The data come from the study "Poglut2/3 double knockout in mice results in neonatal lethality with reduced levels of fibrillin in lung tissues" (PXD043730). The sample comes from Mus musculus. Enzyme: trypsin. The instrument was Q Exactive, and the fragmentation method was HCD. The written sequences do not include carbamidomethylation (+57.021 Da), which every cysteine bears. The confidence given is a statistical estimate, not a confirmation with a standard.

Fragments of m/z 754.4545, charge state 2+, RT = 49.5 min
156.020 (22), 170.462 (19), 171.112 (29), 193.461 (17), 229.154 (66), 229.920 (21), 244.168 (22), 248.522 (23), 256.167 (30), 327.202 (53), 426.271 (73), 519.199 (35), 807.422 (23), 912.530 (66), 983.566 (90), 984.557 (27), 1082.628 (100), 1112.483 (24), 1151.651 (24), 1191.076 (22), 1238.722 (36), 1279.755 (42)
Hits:
- AVVGVVAGGGRIDKPI, 0.99
Mods: none
Elemental formula: C67H118N20O19
Calculated monoisotopic mass: 1506.8882 Da
Precursor mass error: +4.1 ppm
Intensity explained: 71%
From protein: Large ribosomal subunit protein uL2 (Rpl8, P62918)
Position in protein: 164-179
Neutral mass: 1506.894 Da
Explained peaks: {"171.112": "b2", "229.154": "y2", "256.167": "internal VVG", "327.202": "b4", "426.271": "b5", "912.530": "y9", "983.566": "y10", "1082.628": "y11", "1151.651": "b13", "1238.722": "y13", "1279.755": "b14"}